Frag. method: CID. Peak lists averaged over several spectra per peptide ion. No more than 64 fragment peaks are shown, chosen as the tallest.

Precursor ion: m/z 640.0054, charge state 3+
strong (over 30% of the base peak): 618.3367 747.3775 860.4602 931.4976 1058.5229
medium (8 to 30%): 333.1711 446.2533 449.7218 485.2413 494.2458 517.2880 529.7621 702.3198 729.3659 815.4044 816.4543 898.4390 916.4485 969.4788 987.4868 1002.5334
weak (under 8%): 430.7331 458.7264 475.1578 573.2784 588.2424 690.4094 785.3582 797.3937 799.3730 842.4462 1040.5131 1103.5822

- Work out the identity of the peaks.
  {"y3 +GEK": 333.1711, "y4 +L": 446.2533, "y5 +A": 517.2880, "y6 +T": 618.3367, "y7 +E": 747.3775, "y8 +I": 860.4602, "y8^2+": 430.7331, "y9 +A": 931.4976, "y10 +A": 1002.5334, "y11 +T": 1103.5822, "b5": 573.2784, "b6 +E": 702.3198, "b7 +L": 815.4044, "b8 +T": 916.4485, "b8^2+": 458.7264, "b9 +A": 987.4868, "b9^2+": 494.2458, "b10 +A": 1058.5229, "b10^2+": 529.7621, "y7-H2O": 729.3659, "y8-H2O": 842.4462, "b7-H2O": 797.3937, "b8-H2O": 898.4390, "b8-H2O^2+": 449.7218, "b9-H2O": 969.4788, "b9-H2O^2+": 485.2413, "b10-H2O": 1040.5131, "SEEE internal": 475.1578}

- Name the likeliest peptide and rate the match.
  1) VKSEEELTAAIETALGEK, high, 99%

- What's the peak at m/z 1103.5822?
  The identity of the m/z 1103.5822 peak is y11: the last 11 residues (TAAIETALGEK), charge 1+.

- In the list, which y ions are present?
  y3, y4, y5, y6, y7, y8, y9, y10 and y11.

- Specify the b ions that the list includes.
  b5, b6, b7, b8, b9 and b10.